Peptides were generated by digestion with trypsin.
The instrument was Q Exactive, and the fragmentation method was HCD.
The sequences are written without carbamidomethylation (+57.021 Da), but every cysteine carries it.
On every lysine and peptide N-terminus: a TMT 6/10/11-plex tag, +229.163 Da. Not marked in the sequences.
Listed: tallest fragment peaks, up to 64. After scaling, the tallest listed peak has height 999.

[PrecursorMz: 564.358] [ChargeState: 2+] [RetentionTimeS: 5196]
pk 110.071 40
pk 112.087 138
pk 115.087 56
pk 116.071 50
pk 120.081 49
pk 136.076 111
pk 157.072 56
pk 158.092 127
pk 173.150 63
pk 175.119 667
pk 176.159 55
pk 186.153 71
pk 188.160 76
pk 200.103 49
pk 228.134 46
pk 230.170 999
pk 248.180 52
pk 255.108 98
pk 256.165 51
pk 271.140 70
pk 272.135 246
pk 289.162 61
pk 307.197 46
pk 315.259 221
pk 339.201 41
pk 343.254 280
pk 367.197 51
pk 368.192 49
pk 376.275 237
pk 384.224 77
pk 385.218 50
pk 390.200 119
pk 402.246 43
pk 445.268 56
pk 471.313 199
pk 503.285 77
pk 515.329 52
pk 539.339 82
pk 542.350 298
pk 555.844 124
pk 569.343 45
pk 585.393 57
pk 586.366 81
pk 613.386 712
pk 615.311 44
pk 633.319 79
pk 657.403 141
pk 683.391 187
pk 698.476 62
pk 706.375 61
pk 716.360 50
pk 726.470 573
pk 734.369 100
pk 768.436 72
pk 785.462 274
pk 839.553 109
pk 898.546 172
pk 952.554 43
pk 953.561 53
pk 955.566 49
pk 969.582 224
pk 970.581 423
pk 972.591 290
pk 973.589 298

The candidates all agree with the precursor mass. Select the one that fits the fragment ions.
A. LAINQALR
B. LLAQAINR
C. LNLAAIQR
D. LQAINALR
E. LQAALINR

Best fit: E
The matched b and y ions number 3 for A, 7 for B, 3 for C, 7 for D and 13 for E.

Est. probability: 99%
Explained peaks: y1 at 175.119, y2 at 289.162, y3 at 402.246, y4 at 515.329, y5 at 586.366, y6 at 657.403, y7 at 785.462, b1 at 343.254, b2 at 471.313, b3 at 542.350, b4 at 613.386, b5 at 726.470, b6 at 839.553, y1-NH3 at 158.092, y2-NH3 at 272.135, y3-NH3 at 385.218, y5-NH3 at 569.343, y7-NH3 at 768.436, a1 at 315.259, a4 at 585.393, a5 at 698.476, precursor-NH3++ at 555.844, internal-QA at 200.103, internal-IN at 228.134, internal-AAL at 256.165, internal-QAA at 271.140, internal-QAAL at 384.224, immonium R-NH3 at 112.087, intact tag at 230.170